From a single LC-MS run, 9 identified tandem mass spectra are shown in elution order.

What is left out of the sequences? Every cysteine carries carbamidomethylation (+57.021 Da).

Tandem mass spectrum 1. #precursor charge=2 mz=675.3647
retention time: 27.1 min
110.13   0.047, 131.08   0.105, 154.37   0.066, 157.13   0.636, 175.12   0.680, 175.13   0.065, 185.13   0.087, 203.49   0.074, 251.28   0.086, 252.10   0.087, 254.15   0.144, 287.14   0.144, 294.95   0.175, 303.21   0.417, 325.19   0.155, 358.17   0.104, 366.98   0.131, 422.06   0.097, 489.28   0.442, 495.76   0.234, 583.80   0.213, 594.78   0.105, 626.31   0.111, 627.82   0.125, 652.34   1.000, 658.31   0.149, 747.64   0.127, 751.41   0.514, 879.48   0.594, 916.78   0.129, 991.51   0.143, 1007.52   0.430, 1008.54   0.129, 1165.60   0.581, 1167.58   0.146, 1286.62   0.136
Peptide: AISAQQVYGEKR
Est. probability: 0.99
Matched peaks:
110.13   0.047 = unassigned, 131.08   0.105 = unassigned, 154.37   0.066 = unassigned, 157.13   0.636 = a2, 175.12   0.680 = y1, 175.13   0.065 = unassigned, 185.13   0.087 = b2, 203.49   0.074 = unassigned, 251.28   0.086 = unassigned, 252.10   0.087 = unassigned, 254.15   0.144 = b3-18, 287.14   0.144 = internal-SAQ, 294.95   0.175 = unassigned, 303.21   0.417 = y2, 325.19   0.155 = b4-18, 358.17   0.104 = unassigned, 366.98   0.131 = unassigned, 422.06   0.097 = unassigned, 489.28   0.442 = y4, 495.76   0.234 = y8-17^2, 583.80   0.213 = unassigned, 594.78   0.105 = unassigned, 626.31   0.111 = unassigned, 627.82   0.125 = unassigned, 652.34   1.000 = y5, 658.31   0.149 = unassigned, 747.64   0.127 = unassigned, 751.41   0.514 = y6, 879.48   0.594 = y7, 916.78   0.129 = unassigned, 991.51   0.143 = unassigned, 1007.52   0.430 = y8, 1008.54   0.129 = unassigned, 1165.60   0.581 = y10, 1167.58   0.146 = unassigned, 1286.62   0.136 = unassigned

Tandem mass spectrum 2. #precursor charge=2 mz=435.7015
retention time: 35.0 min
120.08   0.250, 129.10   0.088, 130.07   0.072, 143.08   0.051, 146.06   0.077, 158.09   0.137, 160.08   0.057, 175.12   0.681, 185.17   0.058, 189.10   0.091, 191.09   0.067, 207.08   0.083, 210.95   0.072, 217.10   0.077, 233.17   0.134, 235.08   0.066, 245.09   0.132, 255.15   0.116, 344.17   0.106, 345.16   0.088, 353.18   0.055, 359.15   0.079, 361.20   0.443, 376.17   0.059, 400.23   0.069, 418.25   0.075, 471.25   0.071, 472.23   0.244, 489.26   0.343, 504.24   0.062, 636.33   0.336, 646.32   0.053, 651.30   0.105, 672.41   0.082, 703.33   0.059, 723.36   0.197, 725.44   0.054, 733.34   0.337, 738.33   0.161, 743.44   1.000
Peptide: M[Oxidation]SFQWR
Est. probability: 0.99
Matched peaks:
120.08   0.250 = imm(F), 129.10   0.088 = unassigned, 130.07   0.072 = unassigned, 143.08   0.051 = unassigned, 146.06   0.077 = unassigned, 158.09   0.137 = y1-17, 160.08   0.057 = unassigned, 175.12   0.681 = y1, 185.17   0.058 = unassigned, 189.10   0.091 = unassigned, 191.09   0.067 = unassigned, 207.08   0.083 = a2, 210.95   0.072 = unassigned, 217.10   0.077 = unassigned, 233.17   0.134 = unassigned, 235.08   0.066 = b2, 245.09   0.132 = unassigned, 255.15   0.116 = unassigned, 344.17   0.106 = y2-17, 345.16   0.088 = unassigned, 353.18   0.055 = y5-18^2, 359.15   0.079 = unassigned, 361.20   0.443 = y2, 376.17   0.059 = unassigned, 400.23   0.069 = unassigned, 418.25   0.075 = unassigned, 471.25   0.071 = y3-18, 472.23   0.244 = y3-17, 489.26   0.343 = y3, 504.24   0.062 = unassigned, 636.33   0.336 = y4, 646.32   0.053 = unassigned, 651.30   0.105 = unassigned, 672.41   0.082 = unassigned, 703.33   0.059 = unassigned, 723.36   0.197 = y5, 725.44   0.054 = unassigned, 733.34   0.337 = unassigned, 738.33   0.161 = unassigned, 743.44   1.000 = unassigned

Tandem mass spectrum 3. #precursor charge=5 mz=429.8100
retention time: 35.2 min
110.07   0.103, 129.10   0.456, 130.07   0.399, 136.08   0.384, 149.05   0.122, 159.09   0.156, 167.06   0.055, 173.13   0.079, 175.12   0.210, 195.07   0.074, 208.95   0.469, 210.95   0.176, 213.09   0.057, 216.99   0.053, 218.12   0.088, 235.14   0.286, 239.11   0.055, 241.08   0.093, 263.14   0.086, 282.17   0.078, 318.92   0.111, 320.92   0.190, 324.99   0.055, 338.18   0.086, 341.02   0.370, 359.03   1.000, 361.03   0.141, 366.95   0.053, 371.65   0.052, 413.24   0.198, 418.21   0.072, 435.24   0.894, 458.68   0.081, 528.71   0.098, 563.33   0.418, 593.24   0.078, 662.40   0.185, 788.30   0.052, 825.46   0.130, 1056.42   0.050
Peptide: EEDGHTHQWTVYVKPYR
Est. probability: 0.90
Matched peaks:
110.07   0.103 = imm(H), 129.10   0.456 = unassigned, 130.07   0.399 = unassigned, 136.08   0.384 = imm(Y), 149.05   0.122 = unassigned, 159.09   0.156 = imm(W), 167.06   0.055 = unassigned, 173.13   0.079 = unassigned, 175.12   0.210 = y1, 195.07   0.074 = unassigned, 208.95   0.469 = unassigned, 210.95   0.176 = unassigned, 213.09   0.057 = unassigned, 216.99   0.053 = unassigned, 218.12   0.088 = y3^2, 235.14   0.286 = internal-VY-28, 239.11   0.055 = internal-HT, 241.08   0.093 = b2-18, 263.14   0.086 = internal-VY, 282.17   0.078 = y4^2, 318.92   0.111 = unassigned, 320.92   0.190 = unassigned, 324.99   0.055 = unassigned, 338.18   0.086 = y2, 341.02   0.370 = unassigned, 359.03   1.000 = unassigned, 361.03   0.141 = unassigned, 366.95   0.053 = unassigned, 371.65   0.052 = unassigned, 413.24   0.198 = y6^2, 418.21   0.072 = y3-17, 435.24   0.894 = y3, 458.68   0.081 = b8-18^2, 528.71   0.098 = unassigned, 563.33   0.418 = y4, 593.24   0.078 = unassigned, 662.40   0.185 = y5, 788.30   0.052 = b7-18, 825.46   0.130 = y6, 1056.42   0.050 = unassigned

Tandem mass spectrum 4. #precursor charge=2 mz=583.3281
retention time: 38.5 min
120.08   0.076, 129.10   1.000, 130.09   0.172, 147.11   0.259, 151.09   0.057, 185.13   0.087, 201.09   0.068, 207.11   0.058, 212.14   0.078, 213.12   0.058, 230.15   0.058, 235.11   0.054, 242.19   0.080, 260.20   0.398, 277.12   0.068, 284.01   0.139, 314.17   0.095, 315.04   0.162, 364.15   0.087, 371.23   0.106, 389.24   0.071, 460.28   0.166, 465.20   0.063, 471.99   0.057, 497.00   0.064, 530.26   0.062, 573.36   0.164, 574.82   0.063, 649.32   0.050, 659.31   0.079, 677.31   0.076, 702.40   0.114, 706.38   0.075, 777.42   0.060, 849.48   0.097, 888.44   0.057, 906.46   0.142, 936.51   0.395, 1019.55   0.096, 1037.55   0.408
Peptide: KTSFEIAELK
Est. probability: 0.99
Matched peaks:
120.08   0.076 = imm(F), 129.10   1.000 = y1-18, 130.09   0.172 = y1-17, 147.11   0.259 = y1, 151.09   0.057 = unassigned, 185.13   0.087 = internal-IA, 201.09   0.068 = internal-AE, 207.11   0.058 = internal-SF-28, 212.14   0.078 = b2-18, 213.12   0.058 = b2-17, 230.15   0.058 = b2, 235.11   0.054 = internal-SF, 242.19   0.080 = y2-18, 260.20   0.398 = y2, 277.12   0.068 = internal-FE, 284.01   0.139 = unassigned, 314.17   0.095 = internal-EIA, 315.04   0.162 = unassigned, 364.15   0.087 = internal-SFE, 371.23   0.106 = y3-18, 389.24   0.071 = y3, 460.28   0.166 = y4, 465.20   0.063 = internal-TSFE, 471.99   0.057 = unassigned, 497.00   0.064 = unassigned, 530.26   0.062 = unassigned, 573.36   0.164 = y5, 574.82   0.063 = unassigned, 649.32   0.050 = unassigned, 659.31   0.079 = unassigned, 677.31   0.076 = unassigned, 702.40   0.114 = y6, 706.38   0.075 = b6, 777.42   0.060 = b7, 849.48   0.097 = y7, 888.44   0.057 = b8-18, 906.46   0.142 = b8, 936.51   0.395 = y8, 1019.55   0.096 = b9, 1037.55   0.408 = y9

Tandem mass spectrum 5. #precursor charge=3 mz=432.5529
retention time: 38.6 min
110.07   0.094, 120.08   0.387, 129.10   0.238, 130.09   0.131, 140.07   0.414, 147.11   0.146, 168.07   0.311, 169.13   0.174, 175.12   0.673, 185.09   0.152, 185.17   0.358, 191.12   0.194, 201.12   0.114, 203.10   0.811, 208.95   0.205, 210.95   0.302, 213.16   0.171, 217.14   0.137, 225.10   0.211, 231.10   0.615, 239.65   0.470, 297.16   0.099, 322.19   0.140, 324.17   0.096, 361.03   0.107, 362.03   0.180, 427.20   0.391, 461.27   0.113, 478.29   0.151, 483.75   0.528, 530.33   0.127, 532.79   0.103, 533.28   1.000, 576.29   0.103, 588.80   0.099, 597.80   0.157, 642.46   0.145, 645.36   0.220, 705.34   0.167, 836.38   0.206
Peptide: TEVLMEN[Deamidated]FRR
Est. probability: 0.99
Matched peaks:
110.07   0.094 = unassigned, 120.08   0.387 = imm(F), 129.10   0.238 = unassigned, 130.09   0.131 = unassigned, 140.07   0.414 = unassigned, 147.11   0.146 = unassigned, 168.07   0.311 = unassigned, 169.13   0.174 = unassigned, 175.12   0.673 = y1, 185.09   0.152 = unassigned, 185.17   0.358 = internal-VL-28, 191.12   0.194 = unassigned, 201.12   0.114 = unassigned, 203.10   0.811 = a2, 208.95   0.205 = unassigned, 210.95   0.302 = unassigned, 213.16   0.171 = internal-VL, 217.14   0.137 = unassigned, 225.10   0.211 = unassigned, 231.10   0.615 = b2, 239.65   0.470 = y3^2, 297.16   0.099 = y4^2, 322.19   0.140 = unassigned, 324.17   0.096 = unassigned, 361.03   0.107 = unassigned, 362.03   0.180 = unassigned, 427.20   0.391 = y6^2, 461.27   0.113 = y3-17, 478.29   0.151 = y3, 483.75   0.528 = y7^2, 530.33   0.127 = unassigned, 532.79   0.103 = unassigned, 533.28   1.000 = y8^2, 576.29   0.103 = y4-17, 588.80   0.099 = y9-18^2, 597.80   0.157 = y9^2, 642.46   0.145 = unassigned, 645.36   0.220 = unassigned, 705.34   0.167 = y5-17, 836.38   0.206 = y6-17

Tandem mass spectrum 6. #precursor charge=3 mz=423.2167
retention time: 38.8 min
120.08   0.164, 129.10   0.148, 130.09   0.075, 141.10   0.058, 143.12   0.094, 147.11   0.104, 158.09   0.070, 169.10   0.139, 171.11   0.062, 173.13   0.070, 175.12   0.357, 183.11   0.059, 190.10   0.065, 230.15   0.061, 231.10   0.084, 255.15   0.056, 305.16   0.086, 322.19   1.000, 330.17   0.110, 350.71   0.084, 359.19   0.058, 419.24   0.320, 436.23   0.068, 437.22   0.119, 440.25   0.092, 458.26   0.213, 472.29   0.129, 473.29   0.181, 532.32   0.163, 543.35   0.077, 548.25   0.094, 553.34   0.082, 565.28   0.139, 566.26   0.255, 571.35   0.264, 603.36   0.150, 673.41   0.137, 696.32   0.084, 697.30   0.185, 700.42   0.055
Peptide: KTEVLMEN[Deamidated]FR
Est. probability: 0.99
Matched peaks:
120.08   0.164 = imm(F), 129.10   0.148 = unassigned, 130.09   0.075 = unassigned, 141.10   0.058 = unassigned, 143.12   0.094 = unassigned, 147.11   0.104 = unassigned, 158.09   0.070 = y1-17, 169.10   0.139 = unassigned, 171.11   0.062 = unassigned, 173.13   0.070 = unassigned, 175.12   0.357 = y1, 183.11   0.059 = unassigned, 190.10   0.065 = unassigned, 230.15   0.061 = b2, 231.10   0.084 = internal-TE, 255.15   0.056 = unassigned, 305.16   0.086 = y2-17, 322.19   1.000 = y2, 330.17   0.110 = internal-TEV, 350.71   0.084 = unassigned, 359.19   0.058 = b3, 419.24   0.320 = unassigned, 436.23   0.068 = unassigned, 437.22   0.119 = y3, 440.25   0.092 = b4-18, 458.26   0.213 = b4, 472.29   0.129 = unassigned, 473.29   0.181 = unassigned, 532.32   0.163 = unassigned, 543.35   0.077 = a5, 548.25   0.094 = y4-18, 553.34   0.082 = b5-18, 565.28   0.139 = unassigned, 566.26   0.255 = y4, 571.35   0.264 = b5, 603.36   0.150 = unassigned, 673.41   0.137 = unassigned, 696.32   0.084 = unassigned, 697.30   0.185 = y5, 700.42   0.055 = unassigned

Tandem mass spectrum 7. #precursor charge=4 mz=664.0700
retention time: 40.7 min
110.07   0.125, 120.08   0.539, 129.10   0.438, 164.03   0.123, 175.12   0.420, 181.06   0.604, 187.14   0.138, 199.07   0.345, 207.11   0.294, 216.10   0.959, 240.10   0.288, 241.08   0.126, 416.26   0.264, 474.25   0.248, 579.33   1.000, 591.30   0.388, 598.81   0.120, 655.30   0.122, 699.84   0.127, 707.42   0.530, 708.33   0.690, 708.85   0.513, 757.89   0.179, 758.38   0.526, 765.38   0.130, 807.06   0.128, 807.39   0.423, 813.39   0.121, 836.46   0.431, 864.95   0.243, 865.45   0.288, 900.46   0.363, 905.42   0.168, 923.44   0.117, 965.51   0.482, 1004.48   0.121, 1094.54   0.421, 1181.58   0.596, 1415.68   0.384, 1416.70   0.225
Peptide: SQEQENHATLVSFSEEEKYQLR as its M+1 isotope
Est. probability: 0.90
Matched peaks:
110.07   0.125 = imm(H), 120.08   0.539 = imm(F), 129.10   0.438 = unassigned, 164.03   0.123 = unassigned, 175.12   0.420 = y1, 181.06   0.604 = unassigned, 187.14   0.138 = unassigned, 199.07   0.345 = b2-17, 207.11   0.294 = unassigned, 216.10   0.959 = b2, 240.10   0.288 = unassigned, 241.08   0.126 = unassigned, 416.26   0.264 = y3, 474.25   0.248 = y7-18^2, 579.33   1.000 = y4, 591.30   0.388 = y9^2, 598.81   0.120 = unassigned, 655.30   0.122 = unassigned, 699.84   0.127 = y11-17^2, 707.42   0.530 = y5, 708.33   0.690 = y11^2, 708.85   0.513 = unassigned, 757.89   0.179 = y12^2, 758.38   0.526 = unassigned, 765.38   0.130 = unassigned, 807.06   0.128 = unassigned, 807.39   0.423 = unassigned, 813.39   0.121 = unassigned, 836.46   0.431 = y6, 864.95   0.243 = y14^2, 865.45   0.288 = y14^2 iso1, 900.46   0.363 = y15^2, 905.42   0.168 = unassigned, 923.44   0.117 = unassigned, 965.51   0.482 = y7, 1004.48   0.121 = unassigned, 1094.54   0.421 = y8, 1181.58   0.596 = y9, 1415.68   0.384 = y11, 1416.70   0.225 = unassigned

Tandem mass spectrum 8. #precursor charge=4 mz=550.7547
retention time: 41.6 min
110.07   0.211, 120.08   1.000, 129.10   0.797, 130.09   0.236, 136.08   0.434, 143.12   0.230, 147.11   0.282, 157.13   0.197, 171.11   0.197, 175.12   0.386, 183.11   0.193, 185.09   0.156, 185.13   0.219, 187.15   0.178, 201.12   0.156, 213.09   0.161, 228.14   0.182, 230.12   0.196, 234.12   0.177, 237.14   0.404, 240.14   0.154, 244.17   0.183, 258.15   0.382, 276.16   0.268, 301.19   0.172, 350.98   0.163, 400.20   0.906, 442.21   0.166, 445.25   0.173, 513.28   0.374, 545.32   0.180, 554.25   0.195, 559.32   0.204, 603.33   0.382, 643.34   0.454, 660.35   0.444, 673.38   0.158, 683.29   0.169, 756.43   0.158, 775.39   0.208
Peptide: VHYLFPDGKEMAEEYDEK
Est. probability: 0.90
Matched peaks:
110.07   0.211 = imm(H), 120.08   1.000 = imm(F), 129.10   0.797 = y1-18, 130.09   0.236 = y1-17, 136.08   0.434 = imm(Y), 143.12   0.230 = unassigned, 147.11   0.282 = y1, 157.13   0.197 = unassigned, 171.11   0.197 = unassigned, 175.12   0.386 = unassigned, 183.11   0.193 = unassigned, 185.09   0.156 = internal-PD-28, 185.13   0.219 = unassigned, 187.15   0.178 = unassigned, 201.12   0.156 = unassigned, 213.09   0.161 = internal-PD, 228.14   0.182 = unassigned, 230.12   0.196 = unassigned, 234.12   0.177 = unassigned, 237.14   0.404 = b2, 240.14   0.154 = unassigned, 244.17   0.183 = unassigned, 258.15   0.382 = y2-18, 276.16   0.268 = y2, 301.19   0.172 = unassigned, 350.98   0.163 = unassigned, 400.20   0.906 = b3, 442.21   0.166 = unassigned, 445.25   0.173 = unassigned, 513.28   0.374 = b4, 545.32   0.180 = unassigned, 554.25   0.195 = y4, 559.32   0.204 = unassigned, 603.33   0.382 = unassigned, 643.34   0.454 = unassigned, 660.35   0.444 = b5, 673.38   0.158 = unassigned, 683.29   0.169 = y5, 756.43   0.158 = unassigned, 775.39   0.208 = unassigned

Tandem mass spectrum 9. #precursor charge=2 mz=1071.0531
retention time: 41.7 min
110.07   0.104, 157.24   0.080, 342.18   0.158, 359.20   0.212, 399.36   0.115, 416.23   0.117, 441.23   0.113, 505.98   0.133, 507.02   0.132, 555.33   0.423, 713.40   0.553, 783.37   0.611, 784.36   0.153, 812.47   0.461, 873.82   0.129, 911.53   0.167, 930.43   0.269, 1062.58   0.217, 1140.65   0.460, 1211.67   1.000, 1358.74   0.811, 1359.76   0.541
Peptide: TLDSASAHFAASAVVSAPVPSR
Est. probability: 0.90
Matched peaks:
110.07   0.104 = imm(H), 157.24   0.080 = unassigned, 342.18   0.158 = y3-17, 359.20   0.212 = y3, 399.36   0.115 = unassigned, 416.23   0.117 = unassigned, 441.23   0.113 = unassigned, 505.98   0.133 = unassigned, 507.02   0.132 = unassigned, 555.33   0.423 = y5, 713.40   0.553 = y7, 783.37   0.611 = b8, 784.36   0.153 = unassigned, 812.47   0.461 = y8, 873.82   0.129 = unassigned, 911.53   0.167 = y9, 930.43   0.269 = b9, 1062.58   0.217 = unassigned, 1140.65   0.460 = y12, 1211.67   1.000 = y13, 1358.74   0.811 = y14, 1359.76   0.541 = unassigned

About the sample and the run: The sample under study is from Homo sapiens. Cleaved with trypsin. Spectra were acquired by HCD fragmentation.